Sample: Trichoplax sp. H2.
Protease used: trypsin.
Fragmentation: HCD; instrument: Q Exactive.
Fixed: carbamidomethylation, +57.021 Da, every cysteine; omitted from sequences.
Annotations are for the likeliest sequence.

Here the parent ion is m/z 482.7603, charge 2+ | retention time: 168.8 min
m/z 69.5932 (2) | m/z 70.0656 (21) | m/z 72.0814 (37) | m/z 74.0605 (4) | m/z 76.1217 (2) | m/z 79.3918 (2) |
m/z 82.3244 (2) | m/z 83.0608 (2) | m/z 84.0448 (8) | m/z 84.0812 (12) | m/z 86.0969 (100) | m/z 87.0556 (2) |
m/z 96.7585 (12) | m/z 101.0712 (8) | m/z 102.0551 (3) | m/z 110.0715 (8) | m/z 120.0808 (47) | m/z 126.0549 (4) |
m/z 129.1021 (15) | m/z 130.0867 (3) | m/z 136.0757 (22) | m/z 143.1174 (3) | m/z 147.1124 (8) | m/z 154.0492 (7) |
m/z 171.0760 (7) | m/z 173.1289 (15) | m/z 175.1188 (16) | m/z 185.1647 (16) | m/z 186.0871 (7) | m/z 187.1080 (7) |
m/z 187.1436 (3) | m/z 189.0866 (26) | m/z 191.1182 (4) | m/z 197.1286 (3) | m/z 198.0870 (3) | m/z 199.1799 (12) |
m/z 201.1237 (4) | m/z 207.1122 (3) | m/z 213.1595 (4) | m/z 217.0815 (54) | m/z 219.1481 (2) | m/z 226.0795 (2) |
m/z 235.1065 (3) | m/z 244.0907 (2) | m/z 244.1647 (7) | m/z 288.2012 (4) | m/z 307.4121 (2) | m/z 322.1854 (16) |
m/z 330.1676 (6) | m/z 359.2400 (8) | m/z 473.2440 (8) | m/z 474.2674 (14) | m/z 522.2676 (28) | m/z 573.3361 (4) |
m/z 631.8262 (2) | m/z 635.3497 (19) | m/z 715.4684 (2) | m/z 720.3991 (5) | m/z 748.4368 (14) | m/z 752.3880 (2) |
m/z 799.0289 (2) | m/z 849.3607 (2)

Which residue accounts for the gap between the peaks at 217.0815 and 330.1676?
The difference is 113.0861, which corresponds to leucine or isoleucine (L/I), residue mass 113.0841.

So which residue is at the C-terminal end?
Residue: arginine (R).

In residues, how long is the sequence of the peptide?
The peptide is 8 residues long.

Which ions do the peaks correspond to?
[(175.1188, "y1"), (322.1854, "y2"), (522.2676, "y4"), (635.3497, "y5"), (748.4368, "y6"), (217.0815, "b2"), (330.1676, "b3"), (189.0866, "a2"), (84.0448, "immonium E-H2O"), (86.0969, "immonium L/I"), (102.0551, "immonium E"), (120.0808, "immonium F")]

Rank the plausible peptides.
SELLAEFR (secure, 98%)